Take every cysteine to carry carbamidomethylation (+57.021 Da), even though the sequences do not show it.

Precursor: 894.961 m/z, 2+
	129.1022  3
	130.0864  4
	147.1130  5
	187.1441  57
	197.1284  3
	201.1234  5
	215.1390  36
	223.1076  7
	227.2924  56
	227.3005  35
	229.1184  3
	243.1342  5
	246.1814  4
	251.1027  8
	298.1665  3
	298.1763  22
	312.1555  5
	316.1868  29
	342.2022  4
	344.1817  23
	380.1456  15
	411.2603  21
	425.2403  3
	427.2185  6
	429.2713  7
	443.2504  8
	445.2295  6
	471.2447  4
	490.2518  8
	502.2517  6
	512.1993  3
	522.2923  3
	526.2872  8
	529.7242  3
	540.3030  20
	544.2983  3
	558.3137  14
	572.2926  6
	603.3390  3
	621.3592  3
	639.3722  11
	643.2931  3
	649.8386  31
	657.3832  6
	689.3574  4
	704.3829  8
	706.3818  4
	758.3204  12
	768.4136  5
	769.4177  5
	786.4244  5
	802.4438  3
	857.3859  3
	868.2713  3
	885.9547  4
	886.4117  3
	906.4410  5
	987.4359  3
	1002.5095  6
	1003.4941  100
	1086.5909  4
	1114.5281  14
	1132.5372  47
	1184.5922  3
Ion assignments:
  147.1130 y1
  246.1814 y2
  490.2518 y4
  603.3390 y5
  704.3829 y6
  906.4410 y8
  1003.4941 y9
  502.2517 y9(2+)
  1132.5372 y10
  215.1390 b2
  316.1868 b3
  429.2713 b4
  558.3137 b5
  657.3832 b6
  786.4244 b7
  129.1022 y1-H2O
  130.0864 y1-NH3
  344.1817 y3-NH3
  1114.5281 y10-H2O
  197.1284 b2-H2O
  298.1763 b3-H2O
  411.2603 b4-H2O
  540.3030 b5-H2O
  639.3722 b6-H2O
  768.4136 b7-H2O
  187.1441 a2
  885.9547 p-H2O(2+)
  201.1234 internal EV-CO
  229.1184 internal EV
  243.1342 internal LE
  342.2022 internal LEV
  443.2504 internal TLEV
  471.2447 internal LEVE
  643.2931 internal PSDTIE
Sequence: TITLEVEPSDTIEN[Deamidated]VK, probability 98%
Mods: deamidation on N14
Share of listed intensity explained: 66%
Bond coverage: 12 of 15
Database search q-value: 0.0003
Precursor neutral mass: 1787.907 Da
Residues the ladder does not order: T1-I2, S9-D10, E13-N14

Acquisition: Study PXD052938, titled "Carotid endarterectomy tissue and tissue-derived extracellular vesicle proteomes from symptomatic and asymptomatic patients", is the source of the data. The biological source of the sample is Homo sapiens. The protease used was trypsin. Note that the data were acquired on Orbitrap Exploris 480 with HCD fragmentation.